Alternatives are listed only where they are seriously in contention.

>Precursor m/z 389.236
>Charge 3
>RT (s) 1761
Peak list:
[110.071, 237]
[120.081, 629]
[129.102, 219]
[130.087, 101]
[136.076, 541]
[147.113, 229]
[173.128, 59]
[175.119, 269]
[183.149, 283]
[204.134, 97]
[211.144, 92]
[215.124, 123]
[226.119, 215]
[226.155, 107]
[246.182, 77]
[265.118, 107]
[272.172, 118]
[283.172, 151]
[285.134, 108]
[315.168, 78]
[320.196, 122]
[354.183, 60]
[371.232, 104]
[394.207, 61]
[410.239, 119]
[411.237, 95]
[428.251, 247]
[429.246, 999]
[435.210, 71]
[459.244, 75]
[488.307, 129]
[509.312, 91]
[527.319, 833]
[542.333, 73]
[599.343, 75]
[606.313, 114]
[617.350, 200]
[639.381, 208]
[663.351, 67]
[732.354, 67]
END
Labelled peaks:
ion	m/z
y1+	147.113
y2+	204.134
y4+	429.246
y4++	215.124
y5+	542.333
y6+	639.381
y6++	320.196
b2+	226.155
b4+	428.251
b5+	527.319
y1-H2O+	129.102
y1-NH3+	130.087
y3-NH3+	315.168
y4-H2O+	411.237
b4-H2O+	410.239
b5-H2O+	509.312
int PL-CO	183.149
int PL	211.144
int PQ	226.119
Candidates, best first:
1. KPTTVPLPQGK (confidence 99%)
Elemental formula: C53H92N14O15; Backbone bonds with an ion: 7 of 10; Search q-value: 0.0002; From protein: SEC63 homolog, protein translocation regulator (Sec63, A0A8I5ZYJ9); Protein positions: 535-545; Taxon: Rattus norvegicus; Measured neutral mass: 1164.686 Da

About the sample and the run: Organism: Rattus norvegicus. Sample details: strain: BXH6 recombinant inbred; material: liver; genotype: wild type. The protease here was trypsin. The fragmentation method was HCD, and the measurements were made on Orbitrap Exploris 480.